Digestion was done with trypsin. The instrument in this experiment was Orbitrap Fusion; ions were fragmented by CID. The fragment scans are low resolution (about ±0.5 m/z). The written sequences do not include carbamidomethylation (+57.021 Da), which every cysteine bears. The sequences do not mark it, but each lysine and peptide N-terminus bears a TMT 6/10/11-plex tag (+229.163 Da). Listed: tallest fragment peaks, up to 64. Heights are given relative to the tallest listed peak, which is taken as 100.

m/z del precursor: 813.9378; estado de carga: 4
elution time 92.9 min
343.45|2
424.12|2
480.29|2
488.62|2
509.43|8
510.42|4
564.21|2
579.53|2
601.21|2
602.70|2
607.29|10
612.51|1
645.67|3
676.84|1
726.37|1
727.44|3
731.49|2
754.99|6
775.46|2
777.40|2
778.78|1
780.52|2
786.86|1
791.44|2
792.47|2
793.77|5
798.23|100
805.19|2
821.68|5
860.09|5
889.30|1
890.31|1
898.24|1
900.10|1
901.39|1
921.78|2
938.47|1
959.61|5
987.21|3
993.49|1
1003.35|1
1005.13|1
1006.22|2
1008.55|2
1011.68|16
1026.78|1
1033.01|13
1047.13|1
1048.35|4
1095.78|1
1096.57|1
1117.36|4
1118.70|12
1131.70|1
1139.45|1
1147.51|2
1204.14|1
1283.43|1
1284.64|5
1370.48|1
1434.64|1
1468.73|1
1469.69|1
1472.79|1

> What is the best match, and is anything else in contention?
1. M[+15.9949]LADDAEAGAEDEKEVEELKK [0.99]

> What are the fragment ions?
424.12 y3++, 488.62 y4++, 602.70 y6++, 645.67 y10+++, 754.99 y14+++, 798.23 y15+++, 821.68 y16+++, 860.09 y17+++